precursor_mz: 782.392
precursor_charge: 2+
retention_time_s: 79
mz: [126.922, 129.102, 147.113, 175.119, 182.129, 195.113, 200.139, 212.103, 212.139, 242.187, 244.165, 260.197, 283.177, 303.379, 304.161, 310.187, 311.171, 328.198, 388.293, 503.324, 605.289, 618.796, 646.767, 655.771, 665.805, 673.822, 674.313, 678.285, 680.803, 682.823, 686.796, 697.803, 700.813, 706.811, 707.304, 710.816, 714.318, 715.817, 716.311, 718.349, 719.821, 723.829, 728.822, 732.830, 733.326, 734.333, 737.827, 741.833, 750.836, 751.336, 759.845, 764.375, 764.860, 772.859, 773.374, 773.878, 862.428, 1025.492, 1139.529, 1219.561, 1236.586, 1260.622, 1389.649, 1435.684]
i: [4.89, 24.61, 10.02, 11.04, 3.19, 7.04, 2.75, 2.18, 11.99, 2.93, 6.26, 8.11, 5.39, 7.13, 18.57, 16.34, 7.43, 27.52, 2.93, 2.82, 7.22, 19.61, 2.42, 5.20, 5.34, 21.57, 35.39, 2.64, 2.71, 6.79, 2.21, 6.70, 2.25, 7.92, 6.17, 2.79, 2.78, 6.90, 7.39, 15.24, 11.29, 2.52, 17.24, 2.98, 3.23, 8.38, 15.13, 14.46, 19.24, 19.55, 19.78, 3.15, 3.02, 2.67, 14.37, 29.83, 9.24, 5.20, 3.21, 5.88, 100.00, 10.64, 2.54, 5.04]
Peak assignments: y10 1236.59; y11-NH3++ 674.31; precursor-NH3++ 773.88; b3 328.20; y11-H2O++ 673.82; y10++ 618.80; y2 304.16; b3-H2O 310.19; y12++ 718.35; y1 175.12; b11 1260.62; y7 862.43; y6 734.33; b3-NH3 311.17; y5 605.29; y11++ 682.82; y10-NH3 1219.56; y8 1025.49; y12 1435.68; y9 1139.53; b2-H2O 182.13; b2 200.14; int(PN) 212.10
Proposed sequence: KAQPNYKETAEER
Posterior probability: 0.99
PTMs: none
Theoretical neutral mass: 1562.7689 Da
Share of listed intensity explained: 55%
Bond coverage: 10 of 12
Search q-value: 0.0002
Order not fixed by the main ion series: T9-E11

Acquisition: Digestion was done with trypsin. Fragmentation was done with HCD.